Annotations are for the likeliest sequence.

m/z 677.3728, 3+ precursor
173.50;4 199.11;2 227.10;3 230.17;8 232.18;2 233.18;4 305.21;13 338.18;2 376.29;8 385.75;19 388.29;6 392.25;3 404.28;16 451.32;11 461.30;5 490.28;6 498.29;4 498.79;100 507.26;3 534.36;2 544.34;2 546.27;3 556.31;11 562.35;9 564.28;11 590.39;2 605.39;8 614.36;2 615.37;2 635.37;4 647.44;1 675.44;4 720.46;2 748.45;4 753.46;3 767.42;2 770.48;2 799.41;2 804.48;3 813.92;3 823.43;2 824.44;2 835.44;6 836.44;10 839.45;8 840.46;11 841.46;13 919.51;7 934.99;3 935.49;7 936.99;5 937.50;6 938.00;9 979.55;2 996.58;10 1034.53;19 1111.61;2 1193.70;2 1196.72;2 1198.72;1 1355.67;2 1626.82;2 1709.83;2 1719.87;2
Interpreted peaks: internal PE-CO (199.11); internal PE (227.10); intact tag (305.21); a_1 (376.29); y_3^2 (385.75); b_1 (404.28); y_1 (451.32); b_2 (461.30); y_5-NH3^2 (490.28); y_5^2 (498.79); a_3 (534.36); b_3-H2O (544.34); internal PEYR (546.27); y_6^2 (556.31); b_3 (562.35); y_2-NH3 (590.39); a_4 (647.44); b_4 (675.44); y_3-NH3 (753.46); y_3 (770.48); b_5 (804.48); y_11^2 (813.92); b_6 (919.51); y_5-NH3 (979.55); y_5 (996.58); b_7 (1034.53); y_6 (1111.61); y_8 (1355.67); y_11 (1626.82)
Peptide: [+304.2071]-VGTIEDDPEYRK[+304.2071]
Confidence in the match: 0.99
Elemental formula: C77[13C]14H146N18[15N]4O29; Theoretical neutral mass: 2029.0977 Da; Mass error: -0.6 ppm; Matched intensity: 62%; Backbone bonds with an ion: 9 of 11; Source protein: UPF3B, regulator of nonsense mediated mRNA decay (Upf3b, A0A0U1RRP3); Protein positions: 151-162; Residues whose order the peaks leave open: P8-E9, Y10-R11

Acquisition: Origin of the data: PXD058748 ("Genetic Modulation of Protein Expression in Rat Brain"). Sample origin: Rattus norvegicus. The peptides result from digestion with trypsin. Measured on Orbitrap Fusion (HCD).